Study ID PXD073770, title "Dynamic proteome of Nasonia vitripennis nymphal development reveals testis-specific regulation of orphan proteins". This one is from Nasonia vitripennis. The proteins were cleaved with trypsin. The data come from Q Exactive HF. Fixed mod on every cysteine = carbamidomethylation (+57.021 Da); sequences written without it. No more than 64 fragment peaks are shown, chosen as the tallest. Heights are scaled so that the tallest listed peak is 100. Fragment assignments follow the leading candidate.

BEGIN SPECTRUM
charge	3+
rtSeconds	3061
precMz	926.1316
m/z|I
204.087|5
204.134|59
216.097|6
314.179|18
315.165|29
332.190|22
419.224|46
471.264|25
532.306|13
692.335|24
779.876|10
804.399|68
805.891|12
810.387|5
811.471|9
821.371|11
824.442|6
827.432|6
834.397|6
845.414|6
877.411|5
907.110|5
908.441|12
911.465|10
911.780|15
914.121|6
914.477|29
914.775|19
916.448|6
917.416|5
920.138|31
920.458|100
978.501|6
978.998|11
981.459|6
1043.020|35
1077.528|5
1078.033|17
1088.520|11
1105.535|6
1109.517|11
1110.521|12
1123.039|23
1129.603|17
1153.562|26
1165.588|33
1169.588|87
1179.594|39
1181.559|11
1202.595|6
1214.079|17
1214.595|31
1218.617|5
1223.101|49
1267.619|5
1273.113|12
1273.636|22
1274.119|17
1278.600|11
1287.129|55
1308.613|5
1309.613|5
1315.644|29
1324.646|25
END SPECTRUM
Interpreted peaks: precursor-NH3+++ (920.458), b12 (1169.588), y13++ (804.399), y2 (204.134), b23++ (1287.129), b22++ (1223.101), y4 (419.224), b21++ (1179.594), b19++ (1043.020), b22-NH3++ (1214.595), precursor-H2O+++ (920.138), b24++ (1315.644), b17++ (914.477), b4 (315.165), y20++ (1153.562), b5 (471.264), y6 (692.335), b20++ (1123.039), y3 (332.190), y3-H2O (314.179), b22-H2O++ (1214.079), y5 (532.306), y7 (821.371), b18++ iso1 (978.998), y9-NH3 (1088.520), b23-NH3++ (1278.600), b15++ (779.876), y9 (1105.535), int. SQ (216.097), b9 (827.432), b18++ (978.501), y10 (1218.617), y15-NH3++ (917.416)
Proposed sequence: GSGIRPTGTVQDFNQLRQECLSQGK
Confidence: 0.99
Intensity explained: 74%
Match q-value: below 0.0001
From protein: Calpain-A (100119123, A0A7M7J1S0)
Location: 77-101
Protein's organism: Nasonia vitripennis
Measured neutral mass: 2775.373 Da
Residues the ladder does not order: G1-I4, P6-T9, V10-D12, F13-Q15